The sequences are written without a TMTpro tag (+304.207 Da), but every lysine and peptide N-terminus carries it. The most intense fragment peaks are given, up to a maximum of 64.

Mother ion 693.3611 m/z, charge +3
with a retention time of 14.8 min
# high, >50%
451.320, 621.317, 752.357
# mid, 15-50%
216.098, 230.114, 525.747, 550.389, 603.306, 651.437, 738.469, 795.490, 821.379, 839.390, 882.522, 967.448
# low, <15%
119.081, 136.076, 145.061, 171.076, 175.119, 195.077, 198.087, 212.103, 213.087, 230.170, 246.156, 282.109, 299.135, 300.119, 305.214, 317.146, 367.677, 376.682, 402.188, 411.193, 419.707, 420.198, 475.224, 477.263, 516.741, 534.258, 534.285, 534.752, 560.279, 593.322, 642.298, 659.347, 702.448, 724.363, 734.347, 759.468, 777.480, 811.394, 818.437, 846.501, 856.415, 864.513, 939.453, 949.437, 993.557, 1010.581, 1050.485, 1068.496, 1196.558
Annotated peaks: 451.320 [y_1]; 752.357 [b_5]; 621.317 [b_4]; 550.389 [y_2]; 839.390 [b_6]; 882.522 [y_6]; 967.448 [b_7]; 795.490 [y_5]; 651.437 [y_3]; 216.098 [SQ internal]; 738.469 [y_4]; 603.306 [b_4-H2O]; 821.379 [b_6-H2O]; 230.114 [QT internal]; 1068.496 [b_8]; 477.263 [b_2]; 724.363 [a_5]; 299.135 [SQT-H2O internal]; 212.103 [QT-H2O internal]; 1050.485 [b_8-H2O]; 949.437 [b_7-H2O]; 734.347 [b_5-H2O]; 534.285 [b_3]; 317.146 [SQT internal]; 864.513 [y_6-H2O]; 939.453 [a_7]; 198.087 [SQ-H2O internal]; 811.394 [a_6]; 993.557 [y_7-NH3]; 593.322 [a_4]; 777.480 [y_5-H2O]; 305.214 [intact tag]; 1010.581 [y_7]; 145.061 [GS internal]; 1196.558 [b_9]
First choice: GDGSMSQTQSGSTVK, confident, 99%
Mods: only the fixed ones | Monoisotopic mass: 2077.0607 Da | Explained intensity: 79% | Bond coverage: 13 of 14 | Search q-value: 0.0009 | Species: Achromobacter lyticus | Precursor neutral mass: 2077.061 Da | Peptide ends: one end was not made by the enzyme | Residues the ladder does not order: G1-D2

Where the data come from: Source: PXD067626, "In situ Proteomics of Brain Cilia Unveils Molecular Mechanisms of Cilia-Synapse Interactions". Material from Mus musculus was analysed. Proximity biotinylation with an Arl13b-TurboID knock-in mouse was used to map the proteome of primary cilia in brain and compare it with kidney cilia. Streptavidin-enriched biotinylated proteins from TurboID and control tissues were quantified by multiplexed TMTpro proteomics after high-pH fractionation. Sample details: extract: streptavidin-enriched biotinylated proteins; fraction: fraction 3. Proteolysis was carried out with trypsin. Precursors were fragmented using HCD.